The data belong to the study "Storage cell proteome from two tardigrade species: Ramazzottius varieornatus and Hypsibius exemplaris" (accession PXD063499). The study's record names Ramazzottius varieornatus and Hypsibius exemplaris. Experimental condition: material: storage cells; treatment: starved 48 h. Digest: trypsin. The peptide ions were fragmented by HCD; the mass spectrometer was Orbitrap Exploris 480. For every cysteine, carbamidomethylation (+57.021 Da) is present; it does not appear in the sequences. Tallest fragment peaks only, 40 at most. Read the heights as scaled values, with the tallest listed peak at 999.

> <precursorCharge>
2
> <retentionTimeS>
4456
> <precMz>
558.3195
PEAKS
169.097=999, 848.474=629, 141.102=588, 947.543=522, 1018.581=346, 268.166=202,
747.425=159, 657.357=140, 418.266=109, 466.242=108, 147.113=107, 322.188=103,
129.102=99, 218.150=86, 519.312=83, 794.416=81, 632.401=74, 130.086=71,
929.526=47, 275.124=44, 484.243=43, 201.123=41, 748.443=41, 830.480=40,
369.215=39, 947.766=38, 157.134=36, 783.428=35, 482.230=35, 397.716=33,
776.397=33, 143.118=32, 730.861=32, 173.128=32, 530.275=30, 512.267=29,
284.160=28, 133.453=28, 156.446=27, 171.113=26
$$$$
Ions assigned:
147.113: y1
218.150: y2
418.266: y4
519.312: y5
632.401: y6
747.425: y7
848.474: y8
947.543: y9
1018.581: y10
169.097: b2
268.166: b3
369.215: b4
484.243: b5
129.102: y1-18
130.086: y1-17
201.123: y2-17
929.526: y9-18
141.102: a2
143.118: AV-28 internal
171.113: AV internal
Candidate: PAVTDLTSLAK
Reliability: firm
Alternative assignments: none in contention
Modifications: none | Chemical formula: C49H86N12O17 | Bond coverage: 9 of 10 | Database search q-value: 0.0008 | Residues whose order the peaks leave open: S8-L9